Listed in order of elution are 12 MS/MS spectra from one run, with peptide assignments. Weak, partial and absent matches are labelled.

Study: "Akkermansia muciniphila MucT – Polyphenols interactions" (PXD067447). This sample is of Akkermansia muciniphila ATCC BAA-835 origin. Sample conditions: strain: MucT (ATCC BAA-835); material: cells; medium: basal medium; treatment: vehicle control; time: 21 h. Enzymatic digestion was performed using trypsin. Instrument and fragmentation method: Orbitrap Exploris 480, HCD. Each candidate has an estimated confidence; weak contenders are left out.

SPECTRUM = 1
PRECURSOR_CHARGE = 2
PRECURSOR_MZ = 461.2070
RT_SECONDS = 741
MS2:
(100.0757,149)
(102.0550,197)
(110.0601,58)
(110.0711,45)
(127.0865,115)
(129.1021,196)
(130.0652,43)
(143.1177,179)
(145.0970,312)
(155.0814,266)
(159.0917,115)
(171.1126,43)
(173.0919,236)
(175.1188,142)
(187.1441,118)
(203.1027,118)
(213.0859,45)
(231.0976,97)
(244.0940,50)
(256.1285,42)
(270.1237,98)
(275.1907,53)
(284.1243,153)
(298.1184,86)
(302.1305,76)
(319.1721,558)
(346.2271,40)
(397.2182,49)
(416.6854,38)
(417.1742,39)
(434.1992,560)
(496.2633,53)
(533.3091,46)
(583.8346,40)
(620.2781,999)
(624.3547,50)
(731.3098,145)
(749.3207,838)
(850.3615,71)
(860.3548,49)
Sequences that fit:
- TAEGMQER: 45%
- anything else: 55%
Labelled peaks: 175.1188 [y1+], 620.2781 [y5+], 749.3207 [y6+], 173.0919 [b2+], 302.1305 [b3+], 731.3098 [y6-H2O+], 155.0814 [b2-H2O+], 284.1243 [b3-H2O+], 145.0970 [a2+], 102.0550 [imm(E)]

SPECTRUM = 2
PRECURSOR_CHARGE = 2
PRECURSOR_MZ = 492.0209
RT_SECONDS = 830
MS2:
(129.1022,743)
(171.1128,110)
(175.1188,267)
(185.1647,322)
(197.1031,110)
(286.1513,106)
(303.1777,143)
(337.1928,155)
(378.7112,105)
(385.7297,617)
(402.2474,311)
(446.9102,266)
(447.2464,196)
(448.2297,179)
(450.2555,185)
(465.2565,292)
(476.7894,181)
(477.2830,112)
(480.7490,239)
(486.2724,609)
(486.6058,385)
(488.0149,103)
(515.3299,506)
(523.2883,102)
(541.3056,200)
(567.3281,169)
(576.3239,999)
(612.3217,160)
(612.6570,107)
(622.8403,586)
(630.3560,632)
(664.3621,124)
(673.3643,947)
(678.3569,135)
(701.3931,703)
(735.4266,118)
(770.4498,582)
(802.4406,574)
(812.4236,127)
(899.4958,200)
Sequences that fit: no confident match

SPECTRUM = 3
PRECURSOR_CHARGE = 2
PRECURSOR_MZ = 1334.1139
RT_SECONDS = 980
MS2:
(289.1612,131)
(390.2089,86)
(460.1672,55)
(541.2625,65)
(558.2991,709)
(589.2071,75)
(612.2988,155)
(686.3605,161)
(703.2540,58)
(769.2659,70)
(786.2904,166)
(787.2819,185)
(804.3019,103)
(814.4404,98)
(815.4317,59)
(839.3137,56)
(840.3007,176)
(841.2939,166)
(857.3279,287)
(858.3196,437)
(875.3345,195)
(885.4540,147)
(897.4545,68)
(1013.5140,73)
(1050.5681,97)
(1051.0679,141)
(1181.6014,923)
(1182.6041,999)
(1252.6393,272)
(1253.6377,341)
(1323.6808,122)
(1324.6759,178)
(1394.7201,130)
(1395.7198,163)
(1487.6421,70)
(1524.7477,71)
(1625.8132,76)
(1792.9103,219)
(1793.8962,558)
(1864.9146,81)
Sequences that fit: none found

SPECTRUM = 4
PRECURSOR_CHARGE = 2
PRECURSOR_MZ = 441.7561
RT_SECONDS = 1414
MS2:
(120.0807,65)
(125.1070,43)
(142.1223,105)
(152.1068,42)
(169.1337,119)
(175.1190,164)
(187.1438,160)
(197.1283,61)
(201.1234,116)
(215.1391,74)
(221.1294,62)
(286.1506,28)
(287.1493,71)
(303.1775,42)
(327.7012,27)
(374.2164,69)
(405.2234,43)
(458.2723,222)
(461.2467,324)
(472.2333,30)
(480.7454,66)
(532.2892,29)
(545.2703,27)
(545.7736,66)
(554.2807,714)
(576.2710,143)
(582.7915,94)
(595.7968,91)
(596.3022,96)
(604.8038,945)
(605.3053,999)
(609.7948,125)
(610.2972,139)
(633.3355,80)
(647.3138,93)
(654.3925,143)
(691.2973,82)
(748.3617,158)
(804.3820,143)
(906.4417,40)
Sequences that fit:
- DLPVPSVR: 55%
- anything else: 45%
Labelled peaks: 175.1190 [y1+], 458.2723 [y4+], 654.3925 [y6+], 327.7012 [y6++], 221.1294 [y4-NH3++], 201.1234 [a2+]
Probable second peptide in the scan: LTFRLDDSAQR/3 at m/z 441.23, with 215.1391 [b2+], 303.1775 [y2+], 374.2164 [y3+], 461.2467 [y4+], 576.2710 [y5+], 691.2973 [y6+], 804.3820 [y7+]

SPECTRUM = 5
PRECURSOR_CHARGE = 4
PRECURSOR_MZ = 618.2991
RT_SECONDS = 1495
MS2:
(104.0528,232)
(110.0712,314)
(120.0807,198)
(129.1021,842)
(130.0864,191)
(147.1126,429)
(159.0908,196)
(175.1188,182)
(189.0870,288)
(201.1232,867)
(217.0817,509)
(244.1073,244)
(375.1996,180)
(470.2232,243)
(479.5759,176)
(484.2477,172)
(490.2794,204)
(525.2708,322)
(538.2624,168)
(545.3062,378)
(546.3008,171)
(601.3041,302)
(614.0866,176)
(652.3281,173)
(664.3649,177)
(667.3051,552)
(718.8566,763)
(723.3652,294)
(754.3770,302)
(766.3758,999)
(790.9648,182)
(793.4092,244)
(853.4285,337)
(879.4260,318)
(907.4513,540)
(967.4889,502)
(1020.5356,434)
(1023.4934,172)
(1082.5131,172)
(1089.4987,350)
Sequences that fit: unidentified

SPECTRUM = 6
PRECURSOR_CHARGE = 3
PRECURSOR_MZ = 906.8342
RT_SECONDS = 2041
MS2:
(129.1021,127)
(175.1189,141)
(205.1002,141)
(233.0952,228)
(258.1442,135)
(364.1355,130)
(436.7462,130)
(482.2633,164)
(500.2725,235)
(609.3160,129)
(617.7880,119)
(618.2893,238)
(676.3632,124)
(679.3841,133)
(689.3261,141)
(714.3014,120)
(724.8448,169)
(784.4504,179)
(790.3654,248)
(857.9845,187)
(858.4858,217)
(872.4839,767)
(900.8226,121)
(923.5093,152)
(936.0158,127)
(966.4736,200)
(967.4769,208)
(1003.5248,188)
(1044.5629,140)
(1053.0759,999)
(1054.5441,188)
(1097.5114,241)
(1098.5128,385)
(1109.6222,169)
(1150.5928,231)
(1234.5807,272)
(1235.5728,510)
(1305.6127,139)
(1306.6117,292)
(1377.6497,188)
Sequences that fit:
- LGSLELPHGRVPTPIFMPVGTQGSVK picked at isotope +1: 90%
Mods: none
Formula: C123H201N33O34S
Cleavages seen: 9 of 25
Order taken from the database: L1-S3, L4-E5, P7-H8, G9-T13, P14-I15, P18-V19, G20-K26
Labelled peaks: 676.3632 [y7+], 872.4839 [y9+], 436.7462 [y9++], 1003.5248 [y10+], 1150.5928 [y11+], 936.0158 [y18++], 1053.0759 [y20++], 1109.6222 [y21++], 258.1442 [b3+], 500.2725 [b5+], 679.3841 [b13++], 784.4504 [b15++], 857.9845 [b16++], 923.5093 [b17++], 129.1021 [y1-H2O+], 1044.5629 [y20-NH3++], 482.2633 [b5-H2O+], 900.8226 [parent-NH3+++], 858.4858 [b16++ iso1]
Probable second peptide in the scan: TMMAAAHMDEIGFMVR/2 at m/z 905.91, with 175.1189 [y1+], 233.0952 [b2+], 364.1355 [b3+], 609.3160 [y5+], 966.4736 [y8+], 1097.5114 [y9+], 1234.5807 [y10+], 1305.6127 [y11+]

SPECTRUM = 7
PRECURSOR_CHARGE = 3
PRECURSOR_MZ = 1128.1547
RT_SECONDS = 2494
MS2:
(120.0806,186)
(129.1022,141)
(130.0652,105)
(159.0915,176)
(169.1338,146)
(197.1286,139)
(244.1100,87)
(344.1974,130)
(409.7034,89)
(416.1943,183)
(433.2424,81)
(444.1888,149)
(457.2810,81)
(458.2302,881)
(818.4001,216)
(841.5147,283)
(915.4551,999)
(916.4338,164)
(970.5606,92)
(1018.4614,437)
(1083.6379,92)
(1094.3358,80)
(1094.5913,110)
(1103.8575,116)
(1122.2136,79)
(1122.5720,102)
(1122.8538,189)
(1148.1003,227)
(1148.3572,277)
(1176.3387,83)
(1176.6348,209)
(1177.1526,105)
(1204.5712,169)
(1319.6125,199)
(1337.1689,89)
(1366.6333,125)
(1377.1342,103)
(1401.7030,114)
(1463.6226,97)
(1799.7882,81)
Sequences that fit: not identified

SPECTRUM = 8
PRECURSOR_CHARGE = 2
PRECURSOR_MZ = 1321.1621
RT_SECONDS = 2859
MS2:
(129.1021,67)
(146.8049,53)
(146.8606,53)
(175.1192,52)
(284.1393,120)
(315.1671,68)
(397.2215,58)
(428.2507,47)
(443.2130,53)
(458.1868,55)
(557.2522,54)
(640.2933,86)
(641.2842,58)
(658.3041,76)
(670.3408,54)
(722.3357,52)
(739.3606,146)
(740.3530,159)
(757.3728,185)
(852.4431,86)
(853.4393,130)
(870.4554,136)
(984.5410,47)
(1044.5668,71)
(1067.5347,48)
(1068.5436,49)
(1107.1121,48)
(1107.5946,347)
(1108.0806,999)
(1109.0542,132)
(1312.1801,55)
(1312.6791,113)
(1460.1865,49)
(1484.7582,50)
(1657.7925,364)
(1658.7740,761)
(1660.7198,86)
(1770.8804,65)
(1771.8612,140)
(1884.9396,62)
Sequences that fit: unidentified
Some peaks fit a peptide that may have been co-isolated: SLNLDDVIIPASGYDEEFSSSLIR/2 at m/z 1320.65, with 175.1192 [y1+], 315.1671 [b3+], 428.2507 [b4+], 658.3041 [b6+], 757.3728 [b7+], 870.4554 [b8+], 1067.5347 [y9+]

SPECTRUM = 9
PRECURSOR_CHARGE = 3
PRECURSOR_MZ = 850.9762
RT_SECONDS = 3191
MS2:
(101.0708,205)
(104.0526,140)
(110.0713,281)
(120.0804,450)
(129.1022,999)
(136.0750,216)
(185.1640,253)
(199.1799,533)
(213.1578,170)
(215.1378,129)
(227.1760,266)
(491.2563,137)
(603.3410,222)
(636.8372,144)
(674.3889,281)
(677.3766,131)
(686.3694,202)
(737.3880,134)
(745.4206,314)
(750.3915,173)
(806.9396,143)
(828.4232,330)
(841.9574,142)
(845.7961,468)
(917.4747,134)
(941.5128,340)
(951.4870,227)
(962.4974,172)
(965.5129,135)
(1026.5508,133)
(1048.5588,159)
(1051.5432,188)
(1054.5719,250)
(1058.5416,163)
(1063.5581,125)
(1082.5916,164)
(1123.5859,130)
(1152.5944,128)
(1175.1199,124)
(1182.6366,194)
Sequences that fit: no peptide assigned

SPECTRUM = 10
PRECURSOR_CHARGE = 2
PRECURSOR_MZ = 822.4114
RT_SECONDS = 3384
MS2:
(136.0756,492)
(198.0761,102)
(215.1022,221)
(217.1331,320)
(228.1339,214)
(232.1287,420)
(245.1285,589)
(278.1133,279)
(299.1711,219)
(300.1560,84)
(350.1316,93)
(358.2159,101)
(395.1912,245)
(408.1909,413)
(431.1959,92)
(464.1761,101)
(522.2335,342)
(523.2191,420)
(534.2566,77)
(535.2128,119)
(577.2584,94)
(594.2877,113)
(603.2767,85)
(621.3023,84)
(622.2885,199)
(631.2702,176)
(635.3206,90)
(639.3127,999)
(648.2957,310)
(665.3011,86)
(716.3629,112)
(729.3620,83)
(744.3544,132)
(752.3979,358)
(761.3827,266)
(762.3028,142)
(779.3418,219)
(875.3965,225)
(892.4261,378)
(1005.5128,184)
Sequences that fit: no peptide assigned

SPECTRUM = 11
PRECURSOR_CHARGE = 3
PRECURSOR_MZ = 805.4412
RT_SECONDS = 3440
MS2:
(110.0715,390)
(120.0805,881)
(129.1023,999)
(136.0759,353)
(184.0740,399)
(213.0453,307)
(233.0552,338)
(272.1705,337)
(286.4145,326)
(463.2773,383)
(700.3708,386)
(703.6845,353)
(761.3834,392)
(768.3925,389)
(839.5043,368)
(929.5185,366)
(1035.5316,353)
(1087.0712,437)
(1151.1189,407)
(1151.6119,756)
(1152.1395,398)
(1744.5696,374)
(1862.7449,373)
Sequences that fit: none found

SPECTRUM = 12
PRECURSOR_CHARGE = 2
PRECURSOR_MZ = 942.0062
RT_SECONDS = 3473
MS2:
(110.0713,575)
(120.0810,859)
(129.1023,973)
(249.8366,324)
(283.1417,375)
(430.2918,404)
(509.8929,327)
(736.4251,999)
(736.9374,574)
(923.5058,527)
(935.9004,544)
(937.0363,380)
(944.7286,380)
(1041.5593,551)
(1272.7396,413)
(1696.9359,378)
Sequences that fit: unidentified